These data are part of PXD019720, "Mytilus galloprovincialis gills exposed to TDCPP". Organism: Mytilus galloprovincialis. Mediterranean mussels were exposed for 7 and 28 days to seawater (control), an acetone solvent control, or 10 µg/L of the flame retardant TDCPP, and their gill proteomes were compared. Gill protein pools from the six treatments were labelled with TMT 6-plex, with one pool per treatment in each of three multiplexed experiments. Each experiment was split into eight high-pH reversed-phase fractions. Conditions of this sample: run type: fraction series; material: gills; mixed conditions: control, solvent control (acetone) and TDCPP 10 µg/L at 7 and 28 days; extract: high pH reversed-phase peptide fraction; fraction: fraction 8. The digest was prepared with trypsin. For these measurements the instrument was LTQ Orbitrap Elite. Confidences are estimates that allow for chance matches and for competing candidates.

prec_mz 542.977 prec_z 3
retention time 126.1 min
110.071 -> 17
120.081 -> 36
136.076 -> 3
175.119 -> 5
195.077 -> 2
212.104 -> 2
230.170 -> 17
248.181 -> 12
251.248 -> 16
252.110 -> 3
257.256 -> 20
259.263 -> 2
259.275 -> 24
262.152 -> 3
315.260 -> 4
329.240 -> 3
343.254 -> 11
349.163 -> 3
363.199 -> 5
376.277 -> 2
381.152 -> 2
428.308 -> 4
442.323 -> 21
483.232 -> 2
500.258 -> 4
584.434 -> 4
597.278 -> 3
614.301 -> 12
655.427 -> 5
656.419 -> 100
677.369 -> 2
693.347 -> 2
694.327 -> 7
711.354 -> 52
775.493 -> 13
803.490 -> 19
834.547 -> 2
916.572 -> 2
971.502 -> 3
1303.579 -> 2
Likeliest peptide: [TMT6plex]-LVVDFIPNHTSR (confident, 99%)
Monoisotopic mass: 1625.9092 Da | Intensity explained: 77% | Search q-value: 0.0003 | Protein match: Solute carrier family 3 (Neutral and basic amino acid transporter), member 1 (MGAL_10B091771, A0A8B6HKA7) | Position in protein: 213-224 | Precursor neutral mass: 1625.909 Da | Residues the ladder does not order: V3-D4
Fragment assignments: y1+ = 175.119, y2+ = 262.152, y3+ = 363.199, y4+ = 500.258, y5+ = 614.301, y6+ = 711.354, y8+ = 971.502, b1+ = 343.254, b2+ = 442.323, b4+ = 656.419, b5+ = 803.490, b6+ = 916.572, y4-NH3+ = 483.232, y5-NH3+ = 597.278, y6-H2O+ = 693.347, y6-NH3+ = 694.327, a1+ = 315.260, a5+ = 775.493, PN internal = 212.104, NH internal = 252.110, PNH internal = 349.163, H immonium = 110.071, F immonium = 120.081, intact tag = 230.170